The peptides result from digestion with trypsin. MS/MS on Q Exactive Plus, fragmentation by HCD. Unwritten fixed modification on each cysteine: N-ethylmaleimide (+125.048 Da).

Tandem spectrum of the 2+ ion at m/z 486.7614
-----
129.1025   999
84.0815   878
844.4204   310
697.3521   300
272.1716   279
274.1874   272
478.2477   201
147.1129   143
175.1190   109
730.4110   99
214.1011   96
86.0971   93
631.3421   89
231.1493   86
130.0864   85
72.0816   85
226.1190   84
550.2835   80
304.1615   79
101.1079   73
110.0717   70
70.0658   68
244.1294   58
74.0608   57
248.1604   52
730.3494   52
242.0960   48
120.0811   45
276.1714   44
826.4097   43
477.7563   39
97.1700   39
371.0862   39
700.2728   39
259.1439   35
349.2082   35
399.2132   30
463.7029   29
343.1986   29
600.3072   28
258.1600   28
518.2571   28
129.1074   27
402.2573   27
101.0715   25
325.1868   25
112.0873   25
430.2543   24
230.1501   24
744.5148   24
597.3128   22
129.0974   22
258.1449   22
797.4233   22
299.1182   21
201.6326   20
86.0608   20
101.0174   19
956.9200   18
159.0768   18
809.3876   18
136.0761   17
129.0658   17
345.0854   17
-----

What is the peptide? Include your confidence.
KFFSNTTK - confident, 99%

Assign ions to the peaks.
y1 = 147.1129; y2 = 248.1604; y3 = 349.2082; y5 = 550.2835; y6 = 697.3521; y7 = 844.4204; b2 = 276.1714; b7 = 826.4097; y1-H2O = 129.1025; y1-NH3 = 130.0864; y2-H2O = 230.1501; b2-H2O = 258.1600; b2-NH3 = 259.1439; b7-NH3 = 809.3876; a1 = 101.1079; p-H2O++ = 477.7563; p-NH3++ = 478.2477; imm(T) = 74.0608; imm(K-NH3) = 84.0815; imm(F) = 120.0811

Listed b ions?
b2 and b7.